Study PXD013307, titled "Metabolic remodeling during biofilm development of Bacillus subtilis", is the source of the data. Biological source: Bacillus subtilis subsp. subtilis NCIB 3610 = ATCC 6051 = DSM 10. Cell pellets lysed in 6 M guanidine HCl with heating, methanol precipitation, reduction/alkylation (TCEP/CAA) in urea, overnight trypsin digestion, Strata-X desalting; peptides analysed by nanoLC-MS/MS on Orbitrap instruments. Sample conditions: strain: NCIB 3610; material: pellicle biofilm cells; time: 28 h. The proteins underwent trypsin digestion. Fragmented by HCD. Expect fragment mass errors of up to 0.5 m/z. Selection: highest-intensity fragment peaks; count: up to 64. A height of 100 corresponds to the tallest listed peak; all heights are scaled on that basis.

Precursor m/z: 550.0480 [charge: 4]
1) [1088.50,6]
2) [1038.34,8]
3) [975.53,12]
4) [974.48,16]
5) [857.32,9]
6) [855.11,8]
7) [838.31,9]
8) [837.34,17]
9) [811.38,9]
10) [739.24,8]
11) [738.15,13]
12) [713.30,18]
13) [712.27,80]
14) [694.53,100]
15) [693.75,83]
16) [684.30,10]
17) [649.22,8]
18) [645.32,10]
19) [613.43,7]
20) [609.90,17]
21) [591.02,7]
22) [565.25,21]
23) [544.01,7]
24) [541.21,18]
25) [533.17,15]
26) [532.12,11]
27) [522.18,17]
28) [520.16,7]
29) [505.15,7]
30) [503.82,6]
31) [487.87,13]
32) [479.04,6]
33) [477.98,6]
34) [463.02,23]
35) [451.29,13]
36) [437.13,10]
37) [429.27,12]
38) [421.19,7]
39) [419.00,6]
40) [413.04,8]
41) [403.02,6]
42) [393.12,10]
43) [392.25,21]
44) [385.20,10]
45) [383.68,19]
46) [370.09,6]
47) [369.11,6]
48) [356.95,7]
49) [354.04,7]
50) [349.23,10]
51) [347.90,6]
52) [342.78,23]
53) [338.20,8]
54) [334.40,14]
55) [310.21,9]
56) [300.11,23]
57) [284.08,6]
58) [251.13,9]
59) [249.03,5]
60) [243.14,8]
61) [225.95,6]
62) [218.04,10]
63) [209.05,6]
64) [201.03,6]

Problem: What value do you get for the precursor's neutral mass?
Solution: The expression (m/z − 1.00728) × 4 evaluates to 2196.163 Da.

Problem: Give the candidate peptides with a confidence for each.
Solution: VTHINFVPAMLHVFLEMAK (0.99)

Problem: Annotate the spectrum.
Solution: 218.04: y2, 349.23: y3, 837.34: y7, 974.48: y8, 609.90: y10(2+), 645.32: y11(2+), 693.75: y12(2+), 463.02: y12(3+), 338.20: b3, 451.29: b4, 565.25: b5, 712.27: b6, 811.38: b7, 310.21: a3, 684.30: a6 or b18(3+), 713.30: b6 iso1, 838.31: y7 iso1, 975.53: y8 iso1

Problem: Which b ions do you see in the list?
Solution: b3, b4, b5, b6 and b7.

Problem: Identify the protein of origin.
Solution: Polyketide synthase PksN (pksN, O31782), residues 705 to 723.